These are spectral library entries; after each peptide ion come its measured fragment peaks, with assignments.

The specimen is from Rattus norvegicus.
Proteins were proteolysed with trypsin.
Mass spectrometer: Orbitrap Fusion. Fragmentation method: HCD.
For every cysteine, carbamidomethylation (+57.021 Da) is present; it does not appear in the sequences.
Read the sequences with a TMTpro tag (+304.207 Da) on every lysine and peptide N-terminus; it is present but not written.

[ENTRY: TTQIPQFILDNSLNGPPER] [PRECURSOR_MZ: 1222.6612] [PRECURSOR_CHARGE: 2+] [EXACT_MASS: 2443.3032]
|| m/z || relative abundance || ion ||
|| 138.05 || 7 ||  ||
|| 156.46 || 4 ||  ||
|| 164.08 || 5 ||  ||
|| 175.12 || 17 || y1 ||
|| 226.12 || 10 || int PQ ||
|| 227.10 || 4 || int PE ||
|| 230.17 || 17 ||  ||
|| 233.18 || 6 ||  ||
|| 253.62 || 4 ||  ||
|| 301.57 || 8 ||  ||
|| 305.21 || 17 || cleaved tag ||
|| 341.18 || 4 ||  ||
|| 362.24 || 5 ||  ||
|| 373.19 || 8 || int PQF ||
|| 378.27 || 7 || a1 ||
|| 388.25 || 6 ||  ||
|| 388.29 || 5 ||  ||
|| 390.30 || 6 ||  ||
|| 406.26 || 34 || b1 ||
|| 418.30 || 8 ||  ||
|| 438.24 || 10 ||  ||
|| 451.32 || 10 ||  ||
|| 458.28 || 6 ||  ||
|| 463.28 || 7 ||  ||
|| 481.24 || 12 || y4-NH3 ||
|| 486.27 || 8 || int IPQF ||
|| 489.30 || 7 || b2-H2O ||
|| 498.27 || 8 || y4 ||
|| 506.33 || 7 ||  ||
|| 507.31 || 24 || b2 ||
|| 524.34 || 20 ||  ||
|| 555.29 || 14 || y5 ||
|| 563.35 || 6 ||  ||
|| 565.37 || 4 ||  ||
|| 567.66 || 4 ||  ||
|| 591.34 || 12 ||  ||
|| 607.37 || 24 || a3 ||
|| 617.36 || 24 || b3-H2O ||
|| 635.37 || 100 || b3 ||
|| 652.30 || 5 || y6-NH3 ||
|| 669.33 || 6 || y6 ||
|| 680.39 || 10 ||  ||
|| 696.33 || 4 ||  ||
|| 704.46 || 7 ||  ||
|| 720.46 || 21 || a4 ||
|| 728.92 || 20 ||  ||
|| 748.45 || 29 || b4 ||
|| 966.46 || 9 || y9-NH3 ||
|| 983.49 || 45 || y9 ||
|| 1098.51 || 6 || y10 ||
|| 1099.52 || 7 || y10 13C ||
|| 1211.60 || 5 || y11 ||
|| 1281.64 || 4 ||  ||
|| 1324.67 || 4 ||  ||
|| 1343.51 || 4 ||  ||
|| 1472.76 || 5 ||  ||
|| 1679.84 || 5 || y15-NH3 ||
|| 1680.84 || 7 || y15-NH3 13C ||
|| 1696.86 || 13 || y15 ||
|| 1697.87 || 58 ||  ||
|| 1711.37 || 5 ||  ||
|| 1810.95 || 8 ||  ||
|| 2285.18 || 4 ||  ||
|| 2297.87 || 5 ||  ||
END
Match confidence: very high

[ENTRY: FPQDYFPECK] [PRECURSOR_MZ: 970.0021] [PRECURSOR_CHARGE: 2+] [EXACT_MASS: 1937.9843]
|| m/z || relative abundance || ion ||
|| 120.08 || 7 || immonium F ||
|| 136.08 || 4 || immonium Y ||
|| 138.05 || 5 ||  ||
|| 173.15 || 6 ||  ||
|| 175.12 || 4 ||  ||
|| 178.17 || 3 ||  ||
|| 179.17 || 5 ||  ||
|| 212.71 || 44 ||  ||
|| 226.12 || 12 || int PQ ||
|| 227.10 || 6 || int PE ||
|| 230.17 || 20 ||  ||
|| 232.18 || 4 ||  ||
|| 233.18 || 11 ||  ||
|| 245.13 || 3 || int FP ||
|| 248.19 || 8 ||  ||
|| 251.20 || 5 ||  ||
|| 304.23 || 8 ||  ||
|| 305.21 || 49 || cleaved tag ||
|| 323.22 || 4 ||  ||
|| 324.12 || 5 ||  ||
|| 341.15 || 24 || int PQD ||
|| 350.61 || 3 ||  ||
|| 387.13 || 4 || int PEC ||
|| 388.25 || 3 ||  ||
|| 388.29 || 11 ||  ||
|| 405.25 || 5 ||  ||
|| 406.26 || 8 ||  ||
|| 408.27 || 6 ||  ||
|| 417.95 || 3 ||  ||
|| 418.30 || 4 ||  ||
|| 424.29 || 77 || a1 ||
|| 451.32 || 32 || y1 ||
|| 452.28 || 100 || b1 ||
|| 504.21 || 9 || int PQDY ||
|| 507.34 || 4 ||  ||
|| 533.24 || 3 ||  ||
|| 565.36 || 4 ||  ||
|| 605.27 || 3 ||  ||
|| 606.25 || 3 ||  ||
|| 611.35 || 17 || y2 ||
|| 623.28 || 4 ||  ||
|| 650.39 || 4 ||  ||
|| 651.28 || 3 || int PQDYF ||
|| 651.39 || 5 ||  ||
|| 677.31 || 5 ||  ||
|| 677.39 || 5 || b3 ||
|| 682.33 || 4 ||  ||
|| 732.39 || 19 ||  ||
|| 740.39 || 7 || y3 ||
|| 766.48 || 4 ||  ||
|| 792.42 || 20 || b4 ||
|| 831.45 || 9 ||  ||
|| 837.45 || 76 || y4 ||
|| 903.56 || 6 ||  ||
|| 955.48 || 7 || b5 ||
|| 984.51 || 12 || y5 ||
|| 987.58 || 3 ||  ||
|| 1074.56 || 3 || a6 ||
|| 1102.55 || 6 || b6 ||
|| 1147.58 || 5 || y6 ||
|| 1487.71 || 3 || y9 ||
|| 1488.72 || 4 || y9 13C ||
|| 1603.68 || 3 ||  ||
|| 1881.49 || 3 ||  ||
END
Match confidence: very high

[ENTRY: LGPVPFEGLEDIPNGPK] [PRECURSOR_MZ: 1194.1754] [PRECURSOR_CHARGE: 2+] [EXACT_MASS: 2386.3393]
|| m/z || relative abundance || ion ||
|| 120.08 || 25 || immonium F ||
|| 155.08 || 7 || int GP ||
|| 173.50 || 12 ||  ||
|| 173.50 || 27 ||  ||
|| 175.12 || 7 ||  ||
|| 195.08 || 7 ||  ||
|| 199.11 || 10 ||  ||
|| 207.12 || 9 ||  ||
|| 227.10 || 54 ||  ||
|| 230.17 || 32 ||  ||
|| 233.18 || 10 ||  ||
|| 235.12 || 16 ||  ||
|| 248.19 || 8 ||  ||
|| 258.09 || 6 ||  ||
|| 267.11 || 7 ||  ||
|| 286.09 || 18 ||  ||
|| 298.14 || 32 ||  ||
|| 304.23 || 7 ||  ||
|| 305.21 || 60 || cleaved tag ||
|| 364.16 || 7 ||  ||
|| 374.17 || 12 || int PFE ||
|| 387.13 || 13 ||  ||
|| 388.29 || 14 ||  ||
|| 390.30 || 31 || a1 ||
|| 404.28 || 6 ||  ||
|| 406.26 || 7 ||  ||
|| 415.13 || 100 ||  ||
|| 417.12 || 6 ||  ||
|| 418.30 || 88 || b1 ||
|| 420.24 || 6 ||  ||
|| 444.26 || 6 ||  ||
|| 451.32 || 47 || y1 ||
|| 475.32 || 37 || b2 ||
|| 486.17 || 86 ||  ||
|| 505.33 || 9 ||  ||
|| 512.28 || 7 ||  ||
|| 526.80 || 6 ||  ||
|| 544.28 || 6 || int PFEGL ||
|| 546.36 || 7 ||  ||
|| 548.37 || 36 || y2 ||
|| 572.37 || 9 || b3 ||
|| 582.36 || 16 ||  ||
|| 599.25 || 17 ||  ||
|| 604.36 || 9 ||  ||
|| 605.39 || 40 || y3 ||
|| 643.45 || 48 || a4 ||
|| 647.37 || 8 ||  ||
|| 671.44 || 72 || b4 ||
|| 673.32 || 6 || int PFEGLE ||
|| 691.40 || 7 ||  ||
|| 719.44 || 8 || y4 ||
|| 779.43 || 12 ||  ||
|| 788.35 || 20 ||  ||
|| 792.44 || 10 ||  ||
|| 799.46 || 23 || y5-NH3 ||
|| 816.49 || 95 || y5 ||
|| 843.95 || 10 ||  ||
|| 879.97 || 8 ||  ||
|| 905.53 || 17 ||  ||
|| 929.57 || 15 || y6 ||
|| 994.02 || 8 ||  ||
|| 1044.60 || 12 || b7 ||
|| 1052.59 || 7 ||  ||
|| 1458.78 || 18 || b11 ||
END
Match confidence: very high

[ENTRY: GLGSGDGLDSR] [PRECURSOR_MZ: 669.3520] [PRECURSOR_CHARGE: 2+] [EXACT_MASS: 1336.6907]
|| m/z || relative abundance || ion ||
|| 158.09 || 5 || y1-NH3 ||
|| 173.50 || 5 ||  ||
|| 175.12 || 12 || y1 ||
|| 230.17 || 5 ||  ||
|| 232.14 || 1 ||  ||
|| 233.18 || 3 ||  ||
|| 244.14 || 2 || y2-H2O ||
|| 245.12 || 6 || y2-NH3 ||
|| 255.15 || 2 ||  ||
|| 262.15 || 100 || y2 ||
|| 272.17 || 15 ||  ||
|| 305.21 || 3 || cleaved tag ||
|| 323.22 || 2 ||  ||
|| 342.14 || 1 ||  ||
|| 360.15 || 4 || y3-NH3 ||
|| 362.24 || 7 || b1 ||
|| 377.18 || 2 || y3 ||
|| 447.33 || 2 || a2 ||
|| 451.32 || 3 ||  ||
|| 475.32 || 5 || b2 ||
|| 529.27 || 1 || y5-H2O ||
|| 530.26 || 1 || y5-NH3 ||
|| 532.34 || 3 || b3 ||
|| 547.28 || 40 || y5 ||
|| 589.88 || 1 ||  ||
|| 591.38 || 1 || a4 ||
|| 619.37 || 3 || b4 ||
|| 660.35 || 2 || prec-H2O++ ||
|| 676.39 || 2 || b5 ||
|| 719.33 || 2 || y7 ||
|| 791.42 || 10 || b6 ||
|| 848.44 || 5 || b7 ||
|| 863.39 || 3 || y9 ||
|| 961.53 || 1 || b8 ||
|| 1033.49 || 2 ||  ||
|| 1066.52 || 1 ||  ||
|| 1076.55 || 9 || b9 ||
|| 1105.53 || 2 ||  ||
|| 1108.53 || 2 ||  ||
|| 1159.54 || 3 ||  ||
|| 1162.55 || 1 ||  ||
|| 1163.56 || 2 ||  ||
|| 1164.56 || 2 ||  ||
|| 1165.56 || 3 ||  ||
|| 1176.56 || 7 ||  ||
|| 1177.56 || 15 ||  ||
|| 1180.57 || 9 ||  ||
|| 1181.58 || 12 ||  ||
|| 1182.58 || 15 ||  ||
END
Match confidence: very high